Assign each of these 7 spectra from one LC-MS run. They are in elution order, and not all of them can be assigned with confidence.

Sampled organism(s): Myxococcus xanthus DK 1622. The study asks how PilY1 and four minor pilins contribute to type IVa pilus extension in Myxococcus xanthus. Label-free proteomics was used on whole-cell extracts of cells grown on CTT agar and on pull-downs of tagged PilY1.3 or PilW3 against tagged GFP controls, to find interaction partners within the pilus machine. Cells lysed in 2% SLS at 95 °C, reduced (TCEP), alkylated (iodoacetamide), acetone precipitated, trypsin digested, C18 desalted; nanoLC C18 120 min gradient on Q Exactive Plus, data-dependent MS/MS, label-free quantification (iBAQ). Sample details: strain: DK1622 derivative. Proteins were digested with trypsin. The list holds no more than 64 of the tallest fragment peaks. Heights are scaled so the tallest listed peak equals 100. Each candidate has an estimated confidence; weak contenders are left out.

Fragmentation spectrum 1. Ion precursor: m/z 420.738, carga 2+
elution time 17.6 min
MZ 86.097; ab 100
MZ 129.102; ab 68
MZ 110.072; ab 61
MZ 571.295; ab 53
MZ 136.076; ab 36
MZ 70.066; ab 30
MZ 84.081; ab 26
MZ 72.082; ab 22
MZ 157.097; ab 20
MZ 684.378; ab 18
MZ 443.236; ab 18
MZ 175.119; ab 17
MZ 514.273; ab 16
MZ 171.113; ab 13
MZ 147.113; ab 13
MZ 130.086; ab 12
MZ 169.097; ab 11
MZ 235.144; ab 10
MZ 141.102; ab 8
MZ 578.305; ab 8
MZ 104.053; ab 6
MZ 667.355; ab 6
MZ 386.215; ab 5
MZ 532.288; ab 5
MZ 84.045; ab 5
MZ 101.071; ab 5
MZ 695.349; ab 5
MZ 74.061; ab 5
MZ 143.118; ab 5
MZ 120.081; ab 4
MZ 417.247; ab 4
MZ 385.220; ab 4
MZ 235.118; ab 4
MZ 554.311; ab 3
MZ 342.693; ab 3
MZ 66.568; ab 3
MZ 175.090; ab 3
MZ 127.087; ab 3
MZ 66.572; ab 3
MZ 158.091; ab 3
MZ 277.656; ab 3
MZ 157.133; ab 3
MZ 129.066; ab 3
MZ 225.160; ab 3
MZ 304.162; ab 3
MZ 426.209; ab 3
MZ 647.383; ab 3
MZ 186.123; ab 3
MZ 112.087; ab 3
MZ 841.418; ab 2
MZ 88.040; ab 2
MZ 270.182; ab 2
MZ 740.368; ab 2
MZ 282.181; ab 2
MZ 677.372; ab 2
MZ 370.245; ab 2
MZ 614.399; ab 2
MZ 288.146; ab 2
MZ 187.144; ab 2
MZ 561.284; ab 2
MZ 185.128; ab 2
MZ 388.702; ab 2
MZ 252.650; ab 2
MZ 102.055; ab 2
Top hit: GVLGAGPNR
Chance of being right: 0.99
Mods: none; Explained intensity: 59%
Annotation:
70.066: imm. P
72.082: imm. V
86.097: imm. L/I
101.071: internal-GA-CO
112.087: imm. R-NH3
129.066: internal-GA
129.102: a2+
143.118: internal-LG-CO
157.097: b2+
158.091: y1-NH3+
171.113: internal-LG
175.119: y1+
270.182: b3+
342.693: y7++
386.215: y3+
426.209: y4-NH3+
443.236: y4+
514.273: y5+
571.295: y6+
667.355: y7-NH3+
684.378: y7+

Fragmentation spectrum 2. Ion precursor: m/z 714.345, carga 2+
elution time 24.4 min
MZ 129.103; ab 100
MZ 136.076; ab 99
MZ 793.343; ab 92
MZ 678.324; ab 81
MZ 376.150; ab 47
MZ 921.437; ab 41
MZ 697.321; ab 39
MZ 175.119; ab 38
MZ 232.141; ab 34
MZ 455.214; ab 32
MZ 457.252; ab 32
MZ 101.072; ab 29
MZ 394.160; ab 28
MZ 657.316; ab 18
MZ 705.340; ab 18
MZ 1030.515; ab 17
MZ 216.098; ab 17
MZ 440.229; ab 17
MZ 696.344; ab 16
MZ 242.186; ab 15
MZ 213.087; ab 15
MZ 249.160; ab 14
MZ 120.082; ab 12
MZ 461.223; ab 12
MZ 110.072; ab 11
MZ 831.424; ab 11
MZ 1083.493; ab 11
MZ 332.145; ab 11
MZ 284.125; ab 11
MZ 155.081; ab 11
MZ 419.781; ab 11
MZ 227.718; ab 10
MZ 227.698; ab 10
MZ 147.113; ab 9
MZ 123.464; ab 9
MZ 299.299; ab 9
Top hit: ETYLKDGPYEGR
Chance of being right: 0.99
Mods: none; Explained intensity: 54%
Annotation:
136.076: imm. Y
155.081: internal-GP
175.119: y1+
213.087: b2-H2O+
232.141: y2+
242.186: internal-LK
376.150: b3-H2O+
394.160: b3+
461.223: y8++
678.324: y6+
705.340: precursor-H2O++
793.343: y7+
921.437: y8+

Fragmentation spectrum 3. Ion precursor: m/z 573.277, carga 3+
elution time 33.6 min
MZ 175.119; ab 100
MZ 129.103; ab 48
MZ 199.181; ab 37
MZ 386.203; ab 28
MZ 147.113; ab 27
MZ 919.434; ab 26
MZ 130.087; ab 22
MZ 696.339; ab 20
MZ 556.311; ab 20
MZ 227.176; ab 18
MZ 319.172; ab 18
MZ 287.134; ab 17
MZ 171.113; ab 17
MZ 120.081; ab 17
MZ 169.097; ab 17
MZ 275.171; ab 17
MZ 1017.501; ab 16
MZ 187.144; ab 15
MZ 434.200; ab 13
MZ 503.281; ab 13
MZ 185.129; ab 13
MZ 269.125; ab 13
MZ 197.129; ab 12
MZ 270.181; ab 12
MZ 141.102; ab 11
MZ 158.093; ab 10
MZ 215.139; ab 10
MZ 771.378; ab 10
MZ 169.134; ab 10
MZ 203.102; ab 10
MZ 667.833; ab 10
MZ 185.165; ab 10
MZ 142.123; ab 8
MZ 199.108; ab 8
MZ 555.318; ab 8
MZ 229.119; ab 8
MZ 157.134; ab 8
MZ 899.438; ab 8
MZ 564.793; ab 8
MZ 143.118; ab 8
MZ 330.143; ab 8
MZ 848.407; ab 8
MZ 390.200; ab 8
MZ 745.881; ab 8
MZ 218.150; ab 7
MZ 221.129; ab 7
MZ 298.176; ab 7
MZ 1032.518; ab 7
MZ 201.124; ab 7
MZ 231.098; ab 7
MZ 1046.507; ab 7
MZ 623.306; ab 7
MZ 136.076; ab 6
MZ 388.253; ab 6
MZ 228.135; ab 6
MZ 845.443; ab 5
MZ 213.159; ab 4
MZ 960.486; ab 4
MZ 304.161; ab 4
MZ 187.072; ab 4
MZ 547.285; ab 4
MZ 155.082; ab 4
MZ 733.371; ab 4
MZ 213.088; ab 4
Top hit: ITEEGAAFQSHLDGSR
Chance of being right: 0.99
Mods: none; Explained intensity: 28%
Annotation:
120.081: imm. F
158.093: y1-NH3+
175.119: y1+
187.144: a2+
197.129: b2-H2O+
215.139: b2+
319.172: y3+
434.200: y4+
547.285: y5+
623.306: y12++
771.378: y7+
899.438: y8+
1046.507: y9+

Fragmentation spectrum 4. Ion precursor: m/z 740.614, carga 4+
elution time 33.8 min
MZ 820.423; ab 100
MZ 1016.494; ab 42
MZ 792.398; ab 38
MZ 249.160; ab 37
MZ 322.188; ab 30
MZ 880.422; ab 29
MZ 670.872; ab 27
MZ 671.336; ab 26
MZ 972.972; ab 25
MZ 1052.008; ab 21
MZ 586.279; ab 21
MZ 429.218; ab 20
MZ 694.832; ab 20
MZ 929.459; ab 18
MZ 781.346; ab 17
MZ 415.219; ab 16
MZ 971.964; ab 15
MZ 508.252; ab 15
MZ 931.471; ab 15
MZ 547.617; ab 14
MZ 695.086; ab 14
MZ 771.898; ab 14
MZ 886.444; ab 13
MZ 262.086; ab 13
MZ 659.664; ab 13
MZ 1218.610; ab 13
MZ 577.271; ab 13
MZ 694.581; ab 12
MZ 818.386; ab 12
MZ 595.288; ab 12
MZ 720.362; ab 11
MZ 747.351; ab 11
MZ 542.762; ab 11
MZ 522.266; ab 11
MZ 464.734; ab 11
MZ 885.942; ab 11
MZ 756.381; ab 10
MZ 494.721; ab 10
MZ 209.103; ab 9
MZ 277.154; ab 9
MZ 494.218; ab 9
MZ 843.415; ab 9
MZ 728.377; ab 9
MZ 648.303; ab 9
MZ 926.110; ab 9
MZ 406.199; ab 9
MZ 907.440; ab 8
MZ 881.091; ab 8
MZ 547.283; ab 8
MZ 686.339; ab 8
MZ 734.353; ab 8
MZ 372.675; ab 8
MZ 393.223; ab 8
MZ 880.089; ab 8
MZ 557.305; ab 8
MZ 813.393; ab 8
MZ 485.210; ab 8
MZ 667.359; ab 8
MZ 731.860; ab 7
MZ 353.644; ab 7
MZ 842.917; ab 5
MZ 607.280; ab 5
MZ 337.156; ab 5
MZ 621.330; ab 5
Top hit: ALHAEPTHASSSMPSDVQVTPVRGEAER
Chance of being right: 0.99
Mods: none; Explained intensity: 57%
Annotation:
209.103: internal-HA
322.188: b3+
393.223: b4+
429.218: b8++
464.734: b9++
508.252: b10++
522.266: b5+
542.762: b11-H2O++
547.283: y15+++
547.617: y15+++ 13C
557.305: y10++
586.279: b12-H2O++
595.288: b12++
621.330: y11++
670.872: y12++
694.581: y26++++
694.832: y26++++ 13C
695.086: y26++++ 13C2
720.362: b7+
728.377: y13++
747.351: y21+++
771.898: y14++
813.393: y23+++
820.423: y15++
880.089: y25+++
885.942: y16++
886.444: y16++ 13C
929.459: y17++
972.972: y18++
1016.494: y19++
1052.008: y20++

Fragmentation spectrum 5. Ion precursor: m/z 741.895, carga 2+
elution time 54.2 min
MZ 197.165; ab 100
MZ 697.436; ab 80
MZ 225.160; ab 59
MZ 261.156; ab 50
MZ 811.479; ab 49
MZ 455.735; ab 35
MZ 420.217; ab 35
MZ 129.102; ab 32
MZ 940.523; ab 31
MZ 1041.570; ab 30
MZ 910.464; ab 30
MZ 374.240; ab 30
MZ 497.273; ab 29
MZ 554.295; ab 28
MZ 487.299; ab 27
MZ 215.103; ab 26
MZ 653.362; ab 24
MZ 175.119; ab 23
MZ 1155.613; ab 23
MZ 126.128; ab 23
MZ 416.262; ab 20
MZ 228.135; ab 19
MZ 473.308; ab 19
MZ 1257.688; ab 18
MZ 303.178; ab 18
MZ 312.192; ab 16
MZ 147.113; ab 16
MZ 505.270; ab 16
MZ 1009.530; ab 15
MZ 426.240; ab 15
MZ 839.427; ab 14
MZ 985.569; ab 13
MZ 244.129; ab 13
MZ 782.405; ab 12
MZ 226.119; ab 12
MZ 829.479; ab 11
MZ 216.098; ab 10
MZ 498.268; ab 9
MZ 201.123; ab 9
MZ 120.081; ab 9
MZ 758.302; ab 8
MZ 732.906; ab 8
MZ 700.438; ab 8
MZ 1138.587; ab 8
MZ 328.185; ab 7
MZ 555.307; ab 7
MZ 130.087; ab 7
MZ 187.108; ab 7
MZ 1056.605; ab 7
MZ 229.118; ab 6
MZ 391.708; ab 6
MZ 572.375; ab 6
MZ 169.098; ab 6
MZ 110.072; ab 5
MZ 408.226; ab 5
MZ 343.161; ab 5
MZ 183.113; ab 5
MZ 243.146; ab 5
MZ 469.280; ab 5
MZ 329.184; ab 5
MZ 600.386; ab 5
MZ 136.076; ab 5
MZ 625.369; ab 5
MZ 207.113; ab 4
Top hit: VDLNTENPIALQR
Chance of being right: 0.65
Not ruled out: VDLNTENPIAIQR, probability 0.25
Leucine and isoleucine cannot be told apart here.
Annotation (best match):
175.119: y1+
187.108: a2+
215.103: b2+
303.178: y2+
328.185: b3+
329.184: internal-LNT
343.161: internal-DLN
416.262: y3+
487.299: y4+
600.386: y5+
697.436: y6+
811.479: y7+
940.523: y8+
1041.570: y9+
1138.587: y10-NH3+
1155.613: y10+

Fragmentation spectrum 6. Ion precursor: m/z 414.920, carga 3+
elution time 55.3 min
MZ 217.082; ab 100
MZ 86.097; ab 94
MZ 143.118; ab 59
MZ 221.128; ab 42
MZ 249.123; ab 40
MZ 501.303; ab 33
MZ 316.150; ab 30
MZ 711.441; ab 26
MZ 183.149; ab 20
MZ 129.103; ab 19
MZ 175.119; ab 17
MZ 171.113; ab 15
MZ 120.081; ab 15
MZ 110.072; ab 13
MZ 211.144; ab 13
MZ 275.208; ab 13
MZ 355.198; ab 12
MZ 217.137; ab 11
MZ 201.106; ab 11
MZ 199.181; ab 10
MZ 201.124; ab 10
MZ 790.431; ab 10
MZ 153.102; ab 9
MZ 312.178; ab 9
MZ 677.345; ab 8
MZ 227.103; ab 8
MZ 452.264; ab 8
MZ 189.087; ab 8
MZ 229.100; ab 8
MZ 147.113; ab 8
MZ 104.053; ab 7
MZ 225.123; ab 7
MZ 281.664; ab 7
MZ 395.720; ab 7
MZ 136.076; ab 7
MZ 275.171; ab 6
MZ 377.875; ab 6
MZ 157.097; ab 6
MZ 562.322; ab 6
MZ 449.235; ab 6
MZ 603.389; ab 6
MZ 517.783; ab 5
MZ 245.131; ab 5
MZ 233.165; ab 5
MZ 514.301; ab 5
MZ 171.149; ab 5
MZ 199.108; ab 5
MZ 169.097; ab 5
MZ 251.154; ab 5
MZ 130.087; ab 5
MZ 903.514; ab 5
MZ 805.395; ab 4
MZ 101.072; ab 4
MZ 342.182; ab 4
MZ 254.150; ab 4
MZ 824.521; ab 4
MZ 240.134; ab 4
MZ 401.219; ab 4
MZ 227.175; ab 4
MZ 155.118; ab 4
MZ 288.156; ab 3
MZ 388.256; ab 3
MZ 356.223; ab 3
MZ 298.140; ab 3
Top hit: AVTFIPLPEKK
Chance of being right: 0.99
Mods: none; Explained intensity: 39%
Annotation:
86.097: imm. L/I
120.081: imm. F
129.103: y1-H2O+
130.087: y1-NH3+
143.118: a2+
147.113: y1+
153.102: b2-H2O+
171.113: b2+
251.154: y4++
254.150: b3-H2O+
275.208: y2+
355.198: internal-PEK
356.223: y6++
401.219: b4-H2O+
501.303: y4+
514.301: b5-H2O+
711.441: y6+
824.521: y7+
Probably mixed in: LPMLLDLHHR [z=3] - y1+ 175.119, b2+ 211.144, y2+ 312.178, b3+ 342.182, y3+ 449.235, y4+ 562.322, y5+ 677.345, y6+ 790.431, y7+ 903.514

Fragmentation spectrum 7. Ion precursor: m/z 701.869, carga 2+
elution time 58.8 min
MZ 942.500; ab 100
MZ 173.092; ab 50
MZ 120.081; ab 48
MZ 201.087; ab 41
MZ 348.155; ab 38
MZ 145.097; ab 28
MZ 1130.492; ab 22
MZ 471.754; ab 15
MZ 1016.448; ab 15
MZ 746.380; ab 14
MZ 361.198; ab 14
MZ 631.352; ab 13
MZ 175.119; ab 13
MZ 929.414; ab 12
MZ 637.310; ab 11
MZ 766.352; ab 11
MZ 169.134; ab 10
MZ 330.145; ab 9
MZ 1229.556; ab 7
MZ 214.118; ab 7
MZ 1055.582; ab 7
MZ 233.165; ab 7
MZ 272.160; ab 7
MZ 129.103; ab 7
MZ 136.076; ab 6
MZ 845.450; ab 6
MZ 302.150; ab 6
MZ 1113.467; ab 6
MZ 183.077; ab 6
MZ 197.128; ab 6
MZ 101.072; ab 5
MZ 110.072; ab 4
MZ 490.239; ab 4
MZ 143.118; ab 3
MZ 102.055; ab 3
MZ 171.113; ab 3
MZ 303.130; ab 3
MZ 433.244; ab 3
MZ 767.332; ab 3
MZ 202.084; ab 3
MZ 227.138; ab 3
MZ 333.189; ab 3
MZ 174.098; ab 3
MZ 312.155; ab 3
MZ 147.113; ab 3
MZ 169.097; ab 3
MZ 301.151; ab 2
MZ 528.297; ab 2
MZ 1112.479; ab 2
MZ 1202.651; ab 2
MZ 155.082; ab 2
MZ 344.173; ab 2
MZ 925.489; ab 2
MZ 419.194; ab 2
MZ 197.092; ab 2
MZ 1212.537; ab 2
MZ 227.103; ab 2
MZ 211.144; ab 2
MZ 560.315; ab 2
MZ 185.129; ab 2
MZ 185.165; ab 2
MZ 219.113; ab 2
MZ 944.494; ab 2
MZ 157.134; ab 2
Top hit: EAFLPVDAQVSAR
Chance of being right: 0.99
Mods: none; Explained intensity: 64%
Annotation:
101.072: imm. Q
102.055: a1+
120.081: imm. F
169.134: internal-PV-CO
173.092: a2+
174.098: a2+ 13C
175.119: y1+
183.077: b2-H2O+
197.128: internal-PV
201.087: b2+
211.144: internal-LP
219.113: internal-AF
312.155: internal-PVD
330.145: b3-H2O+
333.189: y3+
348.155: b3+
471.754: y9++
528.297: y10++
560.315: y5+
631.352: y6+
746.380: y7+
845.450: y8+
942.500: y9+
1055.582: y10+
1202.651: y11+